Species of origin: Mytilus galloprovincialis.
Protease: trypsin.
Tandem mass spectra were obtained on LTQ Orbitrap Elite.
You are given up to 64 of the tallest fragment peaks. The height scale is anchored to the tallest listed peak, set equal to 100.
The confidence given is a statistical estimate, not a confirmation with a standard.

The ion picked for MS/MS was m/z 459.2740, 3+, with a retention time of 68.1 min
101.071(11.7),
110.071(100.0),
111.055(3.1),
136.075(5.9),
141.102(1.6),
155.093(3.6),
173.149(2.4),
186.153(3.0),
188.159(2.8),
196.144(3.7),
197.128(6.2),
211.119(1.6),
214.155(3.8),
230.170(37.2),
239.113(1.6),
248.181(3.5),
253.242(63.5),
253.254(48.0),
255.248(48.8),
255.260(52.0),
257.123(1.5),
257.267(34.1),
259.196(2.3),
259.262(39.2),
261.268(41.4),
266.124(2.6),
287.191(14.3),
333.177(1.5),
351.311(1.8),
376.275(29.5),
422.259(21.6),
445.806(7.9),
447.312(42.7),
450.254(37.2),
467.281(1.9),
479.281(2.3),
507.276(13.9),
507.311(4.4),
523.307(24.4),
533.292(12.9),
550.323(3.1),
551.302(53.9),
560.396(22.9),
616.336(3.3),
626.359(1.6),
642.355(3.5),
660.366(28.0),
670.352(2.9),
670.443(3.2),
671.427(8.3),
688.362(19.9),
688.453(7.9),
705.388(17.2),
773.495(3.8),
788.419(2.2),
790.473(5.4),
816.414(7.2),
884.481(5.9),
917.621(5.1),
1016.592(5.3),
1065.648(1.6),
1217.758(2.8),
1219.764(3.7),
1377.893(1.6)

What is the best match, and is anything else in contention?
(tmt)-GYTHQLAK(tmt) (confidence 99%)

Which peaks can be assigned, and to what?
[(101.071, "immonium Q"), (110.071, "immonium H"), (136.075, "immonium Y"), (211.119, "internal-TH-28"), (230.170, "whole tag"), (239.113, "internal-TH"), (259.196, "a1"), (266.124, "internal-HQ"), (287.191, "b1"), (376.275, "y1"), (422.259, "a2"), (447.312, "y2"), (450.254, "b2"), (523.307, "a3"), (533.292, "b3-18"), (551.302, "b3"), (560.396, "y3"), (660.366, "a4"), (670.352, "b4-18"), (670.443, "y4-18"), (671.427, "y4-17"), (688.362, "b4"), (688.453, "y4"), (788.419, "a5"), (816.414, "b5")]